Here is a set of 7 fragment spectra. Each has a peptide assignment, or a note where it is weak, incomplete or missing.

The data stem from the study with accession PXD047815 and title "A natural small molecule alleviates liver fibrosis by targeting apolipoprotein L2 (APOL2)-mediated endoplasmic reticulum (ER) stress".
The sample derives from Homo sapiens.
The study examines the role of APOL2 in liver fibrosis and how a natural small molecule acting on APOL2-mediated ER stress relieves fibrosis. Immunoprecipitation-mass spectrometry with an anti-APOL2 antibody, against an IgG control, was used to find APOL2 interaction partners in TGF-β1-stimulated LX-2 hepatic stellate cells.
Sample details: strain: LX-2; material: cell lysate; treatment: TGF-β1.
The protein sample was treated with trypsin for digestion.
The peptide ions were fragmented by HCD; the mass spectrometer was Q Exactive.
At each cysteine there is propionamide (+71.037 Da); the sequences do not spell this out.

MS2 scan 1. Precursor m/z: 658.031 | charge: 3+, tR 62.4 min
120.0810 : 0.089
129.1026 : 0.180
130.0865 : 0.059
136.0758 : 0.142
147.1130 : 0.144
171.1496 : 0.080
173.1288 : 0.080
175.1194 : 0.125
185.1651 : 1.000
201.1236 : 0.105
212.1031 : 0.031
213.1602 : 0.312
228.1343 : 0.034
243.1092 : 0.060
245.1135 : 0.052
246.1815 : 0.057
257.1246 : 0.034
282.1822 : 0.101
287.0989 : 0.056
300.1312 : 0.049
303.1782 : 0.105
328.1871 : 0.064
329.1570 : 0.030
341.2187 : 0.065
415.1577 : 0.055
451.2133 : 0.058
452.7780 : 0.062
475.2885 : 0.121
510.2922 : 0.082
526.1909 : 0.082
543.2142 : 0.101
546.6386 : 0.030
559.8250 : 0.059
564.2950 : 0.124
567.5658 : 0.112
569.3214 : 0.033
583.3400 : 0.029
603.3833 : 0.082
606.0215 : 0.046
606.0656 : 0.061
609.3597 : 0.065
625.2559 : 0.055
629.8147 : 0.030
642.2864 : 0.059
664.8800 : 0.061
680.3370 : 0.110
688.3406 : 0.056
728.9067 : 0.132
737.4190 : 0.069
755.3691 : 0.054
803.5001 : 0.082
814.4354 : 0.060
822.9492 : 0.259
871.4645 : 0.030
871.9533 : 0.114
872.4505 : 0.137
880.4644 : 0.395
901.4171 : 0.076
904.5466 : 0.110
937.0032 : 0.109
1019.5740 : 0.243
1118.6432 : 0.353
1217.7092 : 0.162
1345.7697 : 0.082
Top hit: VLN[Deamidated]GNQQVVDTSLKQTVK
Certainty: 0.99
Calculated mass: 1971.0637 Da | Intensity explained: 73% | Backbone bonds with an ion: 14 of 17 | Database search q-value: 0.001 | Measured neutral mass: 1971.071 Da | Residues the ladder does not order: G4-N5, S12-L13, Q15-T16
Ion assignments:
120.0810 : 0.089 = ?
129.1026 : 0.180 = y1-H2O
130.0865 : 0.059 = y1-NH3
136.0758 : 0.142 = ?
147.1130 : 0.144 = y1
171.1496 : 0.080 = ?
173.1288 : 0.080 = internal SL-CO
175.1194 : 0.125 = ?
185.1651 : 1.000 = a2
201.1236 : 0.105 = internal SL
212.1031 : 0.031 = ?
213.1602 : 0.312 = b2
228.1343 : 0.034 = internal QV
243.1092 : 0.060 = internal NQ
245.1135 : 0.052 = ?
246.1815 : 0.057 = y2
257.1246 : 0.034 = internal QQ
282.1822 : 0.101 = ?
287.0989 : 0.056 = internal N[Deamidated]GN
300.1312 : 0.049 = internal GNQ
303.1782 : 0.105 = ?
328.1871 : 0.064 = b3
329.1570 : 0.030 = ?
341.2187 : 0.065 = ?
415.1577 : 0.055 = internal N[Deamidated]GNQ
451.2133 : 0.058 = ?
452.7780 : 0.062 = y8++
475.2885 : 0.121 = y4
510.2922 : 0.082 = y9++
526.1909 : 0.082 = ?
543.2142 : 0.101 = ?
546.6386 : 0.030 = ?
559.8250 : 0.059 = y10++
564.2950 : 0.124 = ?
567.5658 : 0.112 = ?
569.3214 : 0.033 = ?
583.3400 : 0.029 = ?
603.3833 : 0.082 = y5
606.0215 : 0.046 = ?
606.0656 : 0.061 = ?
609.3597 : 0.065 = y11++
625.2559 : 0.055 = ?
629.8147 : 0.030 = ?
642.2864 : 0.059 = ?
664.8800 : 0.061 = y12-NH3++
680.3370 : 0.110 = ?
688.3406 : 0.056 = ?
728.9067 : 0.132 = y13-NH3++
737.4190 : 0.069 = y13++
755.3691 : 0.054 = b7
803.5001 : 0.082 = y7
814.4354 : 0.060 = y15-NH3++
822.9492 : 0.259 = y15++
871.4645 : 0.030 = y16-H2O++
871.9533 : 0.114 = y16-NH3++
872.4505 : 0.137 = y16-NH3++ M+1
880.4644 : 0.395 = y16++
901.4171 : 0.076 = ?
904.5466 : 0.110 = y8
937.0032 : 0.109 = y17++
1019.5740 : 0.243 = y9
1118.6432 : 0.353 = y10
1217.7092 : 0.162 = y11
1345.7697 : 0.082 = y12

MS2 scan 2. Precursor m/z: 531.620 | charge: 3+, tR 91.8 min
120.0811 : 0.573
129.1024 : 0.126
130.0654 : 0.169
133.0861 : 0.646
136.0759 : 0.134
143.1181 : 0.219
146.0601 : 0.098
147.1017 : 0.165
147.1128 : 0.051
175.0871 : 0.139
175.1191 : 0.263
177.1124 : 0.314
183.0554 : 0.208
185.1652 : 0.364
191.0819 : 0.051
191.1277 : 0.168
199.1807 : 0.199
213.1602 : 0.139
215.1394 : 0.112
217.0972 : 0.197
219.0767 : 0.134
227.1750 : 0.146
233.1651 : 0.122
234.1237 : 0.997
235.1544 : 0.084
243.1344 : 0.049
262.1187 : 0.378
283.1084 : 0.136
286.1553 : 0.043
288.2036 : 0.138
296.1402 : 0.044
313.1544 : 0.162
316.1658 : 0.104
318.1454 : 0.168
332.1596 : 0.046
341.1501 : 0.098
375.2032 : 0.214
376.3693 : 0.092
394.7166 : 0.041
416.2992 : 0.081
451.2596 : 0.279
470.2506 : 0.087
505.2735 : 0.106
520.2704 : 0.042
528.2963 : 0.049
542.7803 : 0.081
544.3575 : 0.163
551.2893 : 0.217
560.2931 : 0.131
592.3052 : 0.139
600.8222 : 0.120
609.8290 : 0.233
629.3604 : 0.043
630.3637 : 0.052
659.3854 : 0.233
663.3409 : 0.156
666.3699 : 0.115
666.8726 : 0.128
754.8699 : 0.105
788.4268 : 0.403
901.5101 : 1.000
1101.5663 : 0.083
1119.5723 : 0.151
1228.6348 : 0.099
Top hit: NFIVW[Dioxidation]LEDQKIR
Certainty: 0.90
Calculated mass: 1591.8358 Da | Intensity explained: 58% | Backbone bonds with an ion: 10 of 11 | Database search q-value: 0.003 | Measured neutral mass: 1591.838 Da | Residues the ladder does not order: N1-F2
Ion assignments:
120.0811 : 0.573 = Imm-F
129.1024 : 0.126 = ?
130.0654 : 0.169 = ?
133.0861 : 0.646 = ?
136.0759 : 0.134 = ?
143.1181 : 0.219 = ?
146.0601 : 0.098 = ?
147.1017 : 0.165 = ?
147.1128 : 0.051 = ?
175.0871 : 0.139 = ?
175.1191 : 0.263 = y1
177.1124 : 0.314 = ?
183.0554 : 0.208 = ?
185.1652 : 0.364 = internal IV-CO
191.0819 : 0.051 = ?
191.1277 : 0.168 = ?
199.1807 : 0.199 = ?
213.1602 : 0.139 = internal IV
215.1394 : 0.112 = internal LE-CO
217.0972 : 0.197 = ?
219.0767 : 0.134 = ?
227.1750 : 0.146 = ?
233.1651 : 0.122 = ?
234.1237 : 0.997 = a2
235.1544 : 0.084 = ?
243.1344 : 0.049 = internal LE
262.1187 : 0.378 = b2
283.1084 : 0.136 = ?
286.1553 : 0.043 = ?
288.2036 : 0.138 = y2
296.1402 : 0.044 = ?
313.1544 : 0.162 = ?
316.1658 : 0.104 = ?
318.1454 : 0.168 = internal VW[Dioxidation]
332.1596 : 0.046 = internal W[Dioxidation]L
341.1501 : 0.098 = ?
375.2032 : 0.214 = b3
376.3693 : 0.092 = ?
394.7166 : 0.041 = y6++
416.2992 : 0.081 = y3
451.2596 : 0.279 = y7++
470.2506 : 0.087 = ?
505.2735 : 0.106 = ?
520.2704 : 0.042 = ?
528.2963 : 0.049 = ?
542.7803 : 0.081 = ?
544.3575 : 0.163 = y4
551.2893 : 0.217 = y8-H2O++
560.2931 : 0.131 = y8++
592.3052 : 0.139 = ?
600.8222 : 0.120 = y9-H2O++
609.8290 : 0.233 = y9++
629.3604 : 0.043 = ?
630.3637 : 0.052 = ?
659.3854 : 0.233 = y5
663.3409 : 0.156 = ?
666.3699 : 0.115 = y10++
666.8726 : 0.128 = y10++ M+1
754.8699 : 0.105 = ?
788.4268 : 0.403 = y6
901.5101 : 1.000 = y7
1101.5663 : 0.083 = y8-H2O
1119.5723 : 0.151 = y8
1228.6348 : 0.099 = ?

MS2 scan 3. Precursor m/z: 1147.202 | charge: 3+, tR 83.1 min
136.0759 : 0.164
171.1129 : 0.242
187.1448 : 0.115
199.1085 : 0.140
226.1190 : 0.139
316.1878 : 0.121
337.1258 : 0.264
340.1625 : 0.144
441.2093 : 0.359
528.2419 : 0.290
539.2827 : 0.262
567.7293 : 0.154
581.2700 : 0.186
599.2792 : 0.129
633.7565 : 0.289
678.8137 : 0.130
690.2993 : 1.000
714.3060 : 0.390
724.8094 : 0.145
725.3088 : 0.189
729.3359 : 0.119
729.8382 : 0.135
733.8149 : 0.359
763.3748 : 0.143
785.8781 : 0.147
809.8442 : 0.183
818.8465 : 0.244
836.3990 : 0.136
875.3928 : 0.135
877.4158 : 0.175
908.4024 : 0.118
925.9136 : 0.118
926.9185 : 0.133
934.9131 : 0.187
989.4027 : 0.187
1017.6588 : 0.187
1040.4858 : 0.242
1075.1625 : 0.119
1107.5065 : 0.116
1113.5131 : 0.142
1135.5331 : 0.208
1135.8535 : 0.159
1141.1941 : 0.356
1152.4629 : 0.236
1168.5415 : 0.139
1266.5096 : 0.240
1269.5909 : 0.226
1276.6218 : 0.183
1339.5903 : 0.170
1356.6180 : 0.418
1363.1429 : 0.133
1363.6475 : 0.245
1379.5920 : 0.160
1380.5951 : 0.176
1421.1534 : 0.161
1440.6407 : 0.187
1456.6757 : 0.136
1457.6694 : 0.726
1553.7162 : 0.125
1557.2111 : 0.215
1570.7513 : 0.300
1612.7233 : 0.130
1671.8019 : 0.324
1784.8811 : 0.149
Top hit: TPQNSADCTYNLSSTLTLTSTQYNSHKEYT
Certainty: 0.60
Close rivals: PTQNSADCTYNLSSTLTLTSTQYNSHKEYT (prob. 0.30)
Measured neutral mass: 3438.584 Da
Ion assignments for the leading candidate:
136.0759 : 0.164 = Imm-Y
171.1129 : 0.242 = a2
187.1448 : 0.115 = ?
199.1085 : 0.140 = b2
226.1190 : 0.139 = ?
316.1878 : 0.121 = internal TLT
337.1258 : 0.264 = ?
340.1625 : 0.144 = internal PQN
441.2093 : 0.359 = b4
528.2419 : 0.290 = b5
539.2827 : 0.262 = ?
567.7293 : 0.154 = ?
581.2700 : 0.186 = b6-H2O
599.2792 : 0.129 = b6
633.7565 : 0.289 = ?
678.8137 : 0.130 = ?
690.2993 : 1.000 = ?
714.3060 : 0.390 = b7
724.8094 : 0.145 = ?
725.3088 : 0.189 = ?
729.3359 : 0.119 = ?
729.8382 : 0.135 = y12++
733.8149 : 0.359 = ?
763.3748 : 0.143 = ?
785.8781 : 0.147 = ?
809.8442 : 0.183 = ?
818.8465 : 0.244 = ?
836.3990 : 0.136 = ?
875.3928 : 0.135 = ?
877.4158 : 0.175 = ?
908.4024 : 0.118 = ?
925.9136 : 0.118 = ?
926.9185 : 0.133 = ?
934.9131 : 0.187 = ?
989.4027 : 0.187 = b9
1017.6588 : 0.187 = ?
1040.4858 : 0.242 = ?
1075.1625 : 0.119 = ?
1107.5065 : 0.116 = ?
1113.5131 : 0.142 = y29+++
1135.5331 : 0.208 = ?
1135.8535 : 0.159 = ?
1141.1941 : 0.356 = precursor-H2O+++
1152.4629 : 0.236 = b10
1168.5415 : 0.139 = ?
1266.5096 : 0.240 = b11
1269.5909 : 0.226 = ?
1276.6218 : 0.183 = y22++
1339.5903 : 0.170 = y11-H2O
1356.6180 : 0.418 = ?
1363.1429 : 0.133 = ?
1363.6475 : 0.245 = y23++
1379.5920 : 0.160 = b12
1380.5951 : 0.176 = b12 M+1
1421.1534 : 0.161 = y24++
1440.6407 : 0.187 = y12-H2O
1456.6757 : 0.136 = y25++
1457.6694 : 0.726 = ?
1553.7162 : 0.125 = y13-H2O
1557.2111 : 0.215 = y27++
1570.7513 : 0.300 = ?
1612.7233 : 0.130 = y28-NH3++
1671.8019 : 0.324 = ?
1784.8811 : 0.149 = ?

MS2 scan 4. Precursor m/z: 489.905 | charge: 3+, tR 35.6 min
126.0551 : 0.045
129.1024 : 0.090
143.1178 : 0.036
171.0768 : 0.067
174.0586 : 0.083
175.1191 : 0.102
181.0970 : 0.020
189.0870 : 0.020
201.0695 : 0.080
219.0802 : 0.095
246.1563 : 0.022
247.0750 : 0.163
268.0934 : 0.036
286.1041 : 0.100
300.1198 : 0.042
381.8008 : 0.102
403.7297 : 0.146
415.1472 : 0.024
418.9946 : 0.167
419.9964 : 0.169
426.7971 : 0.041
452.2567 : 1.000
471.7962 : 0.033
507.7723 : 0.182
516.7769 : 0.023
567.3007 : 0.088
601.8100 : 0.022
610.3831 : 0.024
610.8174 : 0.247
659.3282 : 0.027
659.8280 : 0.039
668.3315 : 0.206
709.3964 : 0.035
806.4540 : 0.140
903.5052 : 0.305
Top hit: M[Oxidation]ASEELACKLER at M+1
Certainty: 0.45
Measured neutral mass: 1466.693 Da (M+1 peak)
Ion assignments:
126.0551 : 0.045 = ?
129.1024 : 0.090 = ?
143.1178 : 0.036 = ?
171.0768 : 0.067 = ?
174.0586 : 0.083 = ?
175.1191 : 0.102 = y1
181.0970 : 0.020 = ?
189.0870 : 0.020 = ?
201.0695 : 0.080 = b2-H2O
219.0802 : 0.095 = b2
246.1563 : 0.022 = ?
247.0750 : 0.163 = ?
268.0934 : 0.036 = ?
286.1041 : 0.100 = ?
300.1198 : 0.042 = ?
381.8008 : 0.102 = ?
403.7297 : 0.146 = ?
415.1472 : 0.024 = ?
418.9946 : 0.167 = ?
419.9964 : 0.169 = ?
426.7971 : 0.041 = ?
452.2567 : 1.000 = y7++
471.7962 : 0.033 = ?
507.7723 : 0.182 = y8-H2O++
516.7769 : 0.023 = y8++
567.3007 : 0.088 = ?
601.8100 : 0.022 = ?
610.3831 : 0.024 = ?
610.8174 : 0.247 = ?
659.3282 : 0.027 = ?
659.8280 : 0.039 = ?
668.3315 : 0.206 = ?
709.3964 : 0.035 = ?
806.4540 : 0.140 = ?
903.5052 : 0.305 = y7

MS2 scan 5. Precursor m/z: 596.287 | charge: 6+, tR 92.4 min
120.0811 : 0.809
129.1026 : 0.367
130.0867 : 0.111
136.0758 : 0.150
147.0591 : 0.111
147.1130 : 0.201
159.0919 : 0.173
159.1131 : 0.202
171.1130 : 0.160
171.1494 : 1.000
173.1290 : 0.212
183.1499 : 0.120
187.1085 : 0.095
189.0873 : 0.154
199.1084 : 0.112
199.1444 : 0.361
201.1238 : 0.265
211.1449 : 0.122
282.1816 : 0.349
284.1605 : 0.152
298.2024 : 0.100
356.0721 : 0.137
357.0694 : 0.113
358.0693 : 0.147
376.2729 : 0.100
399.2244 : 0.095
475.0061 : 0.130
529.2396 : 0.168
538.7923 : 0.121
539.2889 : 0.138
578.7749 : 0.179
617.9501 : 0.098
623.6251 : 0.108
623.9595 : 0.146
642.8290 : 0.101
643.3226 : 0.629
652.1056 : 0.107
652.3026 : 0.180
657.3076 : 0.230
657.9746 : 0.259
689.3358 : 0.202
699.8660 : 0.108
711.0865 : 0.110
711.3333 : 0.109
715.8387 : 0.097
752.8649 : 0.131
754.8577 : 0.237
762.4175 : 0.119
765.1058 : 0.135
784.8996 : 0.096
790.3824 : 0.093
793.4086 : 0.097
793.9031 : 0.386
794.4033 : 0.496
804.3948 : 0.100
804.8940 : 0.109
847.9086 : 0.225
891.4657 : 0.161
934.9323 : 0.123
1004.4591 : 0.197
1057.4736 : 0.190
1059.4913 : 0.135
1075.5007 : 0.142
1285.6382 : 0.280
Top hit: LSVPTSEWQRGDVFTCSVMHEALHNHYTQK at M+1
Certainty: 0.90
Calculated mass: 3570.6773 Da | Intensity explained: 36% | Backbone bonds with an ion: 10 of 29 | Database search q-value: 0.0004 | Measured neutral mass: 3571.678 Da (M+1 peak) | Residues the ladder does not order: L1-S2, V3-F14, H20-H24, N25-H26, Y27-Q29
Ion assignments:
120.0811 : 0.809 = Imm-F
129.1026 : 0.367 = y1-H2O
130.0867 : 0.111 = y1-NH3
136.0758 : 0.150 = Imm-Y
147.0591 : 0.111 = ?
147.1130 : 0.201 = y1
159.0919 : 0.173 = Imm-W
159.1131 : 0.202 = ?
171.1130 : 0.160 = ?
171.1494 : 1.000 = ?
173.1290 : 0.212 = a2
183.1499 : 0.120 = ?
187.1085 : 0.095 = ?
189.0873 : 0.154 = ?
199.1084 : 0.112 = ?
199.1444 : 0.361 = ?
201.1238 : 0.265 = b2
211.1449 : 0.122 = ?
282.1816 : 0.349 = b3-H2O
284.1605 : 0.152 = internal SVP
298.2024 : 0.100 = ?
356.0721 : 0.137 = ?
357.0694 : 0.113 = ?
358.0693 : 0.147 = ?
376.2729 : 0.100 = ?
399.2244 : 0.095 = ?
475.0061 : 0.130 = ?
529.2396 : 0.168 = ?
538.7923 : 0.121 = ?
539.2889 : 0.138 = y4
578.7749 : 0.179 = ?
617.9501 : 0.098 = ?
623.6251 : 0.108 = y15+++
623.9595 : 0.146 = y15+++ M+1
642.8290 : 0.101 = ?
643.3226 : 0.629 = ?
652.1056 : 0.107 = ?
652.3026 : 0.180 = ?
657.3076 : 0.230 = y16+++
657.9746 : 0.259 = ?
689.3358 : 0.202 = y11++
699.8660 : 0.108 = ?
711.0865 : 0.110 = ?
711.3333 : 0.109 = ?
715.8387 : 0.097 = ?
752.8649 : 0.131 = ?
754.8577 : 0.237 = y12++
762.4175 : 0.119 = ?
765.1058 : 0.135 = ?
784.8996 : 0.096 = ?
790.3824 : 0.093 = y6
793.4086 : 0.097 = ?
793.9031 : 0.386 = ?
794.4033 : 0.496 = ?
804.3948 : 0.100 = y13++
804.8940 : 0.109 = y13++ M+1
847.9086 : 0.225 = y14++
891.4657 : 0.161 = ?
934.9323 : 0.123 = y15++
1004.4591 : 0.197 = ?
1057.4736 : 0.190 = ?
1059.4913 : 0.135 = ?
1075.5007 : 0.142 = ?
1285.6382 : 0.280 = ?

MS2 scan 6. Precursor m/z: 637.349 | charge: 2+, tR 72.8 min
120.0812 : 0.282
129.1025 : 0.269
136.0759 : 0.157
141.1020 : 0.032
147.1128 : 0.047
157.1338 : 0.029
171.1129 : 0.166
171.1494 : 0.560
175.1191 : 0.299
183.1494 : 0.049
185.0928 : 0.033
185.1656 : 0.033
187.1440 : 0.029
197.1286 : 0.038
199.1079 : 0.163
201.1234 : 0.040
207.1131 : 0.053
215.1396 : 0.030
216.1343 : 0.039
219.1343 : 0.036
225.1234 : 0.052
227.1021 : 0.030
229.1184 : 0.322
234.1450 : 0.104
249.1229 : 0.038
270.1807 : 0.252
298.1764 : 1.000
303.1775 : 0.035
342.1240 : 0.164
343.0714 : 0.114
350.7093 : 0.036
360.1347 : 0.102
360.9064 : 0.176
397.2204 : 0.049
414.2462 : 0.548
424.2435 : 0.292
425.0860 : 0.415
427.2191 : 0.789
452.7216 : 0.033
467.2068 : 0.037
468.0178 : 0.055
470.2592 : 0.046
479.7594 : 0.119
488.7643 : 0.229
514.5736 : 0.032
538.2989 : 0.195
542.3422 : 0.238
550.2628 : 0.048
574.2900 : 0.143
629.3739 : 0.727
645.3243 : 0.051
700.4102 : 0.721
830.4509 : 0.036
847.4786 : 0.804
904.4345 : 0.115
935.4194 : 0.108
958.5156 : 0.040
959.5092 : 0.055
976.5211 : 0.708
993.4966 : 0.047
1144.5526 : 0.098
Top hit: [Formyl]-GIVEFASKPAAR
Certainty: 0.90
Calculated mass: 1272.6826 Da | Intensity explained: 72% | Backbone bonds with an ion: 8 of 11 | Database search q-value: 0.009 | Measured neutral mass: 1272.683 Da | Residues the ladder does not order: G1-I2, P9-A11
Ion assignments:
120.0812 : 0.282 = Imm-F
129.1025 : 0.269 = ?
136.0759 : 0.157 = ?
141.1020 : 0.032 = ?
147.1128 : 0.047 = ?
157.1338 : 0.029 = ?
171.1129 : 0.166 = a2
171.1494 : 0.560 = ?
175.1191 : 0.299 = y1
183.1494 : 0.049 = ?
185.0928 : 0.033 = ?
185.1656 : 0.033 = ?
187.1440 : 0.029 = ?
197.1286 : 0.038 = ?
199.1079 : 0.163 = b2
201.1234 : 0.040 = internal VE-CO
207.1131 : 0.053 = ?
215.1396 : 0.030 = ?
216.1343 : 0.039 = internal SK
219.1343 : 0.036 = ?
225.1234 : 0.052 = ?
227.1021 : 0.030 = ?
229.1184 : 0.322 = internal VE
234.1450 : 0.104 = ?
249.1229 : 0.038 = ?
270.1807 : 0.252 = a3
298.1764 : 1.000 = b3
303.1775 : 0.035 = ?
342.1240 : 0.164 = ?
343.0714 : 0.114 = ?
350.7093 : 0.036 = y7++
360.1347 : 0.102 = ?
360.9064 : 0.176 = ?
397.2204 : 0.049 = y4-NH3
414.2462 : 0.548 = y4
424.2435 : 0.292 = y8++
425.0860 : 0.415 = ?
427.2191 : 0.789 = b4
452.7216 : 0.033 = ?
467.2068 : 0.037 = ?
468.0178 : 0.055 = ?
470.2592 : 0.046 = ?
479.7594 : 0.119 = y9-H2O++
488.7643 : 0.229 = y9++
514.5736 : 0.032 = ?
538.2989 : 0.195 = y10++
542.3422 : 0.238 = y5
550.2628 : 0.048 = ?
574.2900 : 0.143 = b5
629.3739 : 0.727 = y6
645.3243 : 0.051 = b6
700.4102 : 0.721 = y7
830.4509 : 0.036 = y8-NH3
847.4786 : 0.804 = y8
904.4345 : 0.115 = ?
935.4194 : 0.108 = ?
958.5156 : 0.040 = y9-H2O
959.5092 : 0.055 = ?
976.5211 : 0.708 = y9
993.4966 : 0.047 = ?
1144.5526 : 0.098 = ?

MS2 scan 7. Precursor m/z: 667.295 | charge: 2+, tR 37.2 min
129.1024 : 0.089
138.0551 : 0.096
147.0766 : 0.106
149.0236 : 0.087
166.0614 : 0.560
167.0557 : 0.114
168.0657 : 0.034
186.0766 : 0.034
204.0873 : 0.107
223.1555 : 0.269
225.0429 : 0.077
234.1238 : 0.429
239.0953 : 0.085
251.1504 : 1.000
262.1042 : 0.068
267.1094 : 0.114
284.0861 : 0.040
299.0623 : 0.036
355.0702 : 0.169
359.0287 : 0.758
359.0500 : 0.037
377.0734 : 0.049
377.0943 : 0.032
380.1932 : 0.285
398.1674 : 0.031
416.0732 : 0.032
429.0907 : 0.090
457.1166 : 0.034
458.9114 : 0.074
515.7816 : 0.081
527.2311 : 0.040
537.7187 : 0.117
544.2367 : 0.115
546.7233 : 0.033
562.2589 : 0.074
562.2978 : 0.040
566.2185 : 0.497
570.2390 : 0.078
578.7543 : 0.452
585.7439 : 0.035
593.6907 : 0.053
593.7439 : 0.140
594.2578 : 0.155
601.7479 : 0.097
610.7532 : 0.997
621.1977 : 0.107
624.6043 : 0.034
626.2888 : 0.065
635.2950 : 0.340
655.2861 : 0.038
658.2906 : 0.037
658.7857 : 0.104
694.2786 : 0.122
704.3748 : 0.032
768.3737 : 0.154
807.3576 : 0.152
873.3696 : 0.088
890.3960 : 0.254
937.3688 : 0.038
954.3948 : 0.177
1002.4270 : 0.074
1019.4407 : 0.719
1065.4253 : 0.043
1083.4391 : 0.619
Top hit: IHEM[Oxidation]LQPGQDQ + a sodium ion in place of a proton (+21.982 Da) (site open)
Certainty: 0.90
Measured neutral mass: 1332.575 Da
Ion assignments:
129.1024 : 0.089 = ?
138.0551 : 0.096 = ?
147.0766 : 0.106 = y1
149.0236 : 0.087 = ?
166.0614 : 0.560 = ?
167.0557 : 0.114 = ?
168.0657 : 0.034 = ?
186.0766 : 0.034 = ?
204.0873 : 0.107 = ?
223.1555 : 0.269 = a2
225.0429 : 0.077 = ?
234.1238 : 0.429 = ?
239.0953 : 0.085 = ?
251.1504 : 1.000 = b2
262.1042 : 0.068 = ?
267.1094 : 0.114 = internal HE
284.0861 : 0.040 = y2
299.0623 : 0.036 = ?
355.0702 : 0.169 = ?
359.0287 : 0.758 = ?
359.0500 : 0.037 = ?
377.0734 : 0.049 = ?
377.0943 : 0.032 = ?
380.1932 : 0.285 = b3
398.1674 : 0.031 = ?
416.0732 : 0.032 = ?
429.0907 : 0.090 = ?
457.1166 : 0.034 = ?
458.9114 : 0.074 = ?
515.7816 : 0.081 = ?
527.2311 : 0.040 = b4
537.7187 : 0.117 = ?
544.2367 : 0.115 = ?
546.7233 : 0.033 = ?
562.2589 : 0.074 = ?
562.2978 : 0.040 = ?
566.2185 : 0.497 = y5
570.2390 : 0.078 = ?
578.7543 : 0.452 = y10-CH4SO++
585.7439 : 0.035 = b10-NH3++
593.6907 : 0.053 = ?
593.7439 : 0.140 = ?
594.2578 : 0.155 = b10++
601.7479 : 0.097 = y10-H2O++
610.7532 : 0.997 = y10++
621.1977 : 0.107 = ?
624.6043 : 0.034 = ?
626.2888 : 0.065 = ?
635.2950 : 0.340 = precursor-CH4SO++
655.2861 : 0.038 = ?
658.2906 : 0.037 = precursor-H2O++
658.7857 : 0.104 = precursor-NH3++
694.2786 : 0.122 = y6
704.3748 : 0.032 = b6-CH4SO
768.3737 : 0.154 = b6
807.3576 : 0.152 = y7
873.3696 : 0.088 = ?
890.3960 : 0.254 = y8-CH4SO
937.3688 : 0.038 = y8-NH3
954.3948 : 0.177 = y8
1002.4270 : 0.074 = ?
1019.4407 : 0.719 = y9-CH4SO
1065.4253 : 0.043 = y9-H2O
1083.4391 : 0.619 = y9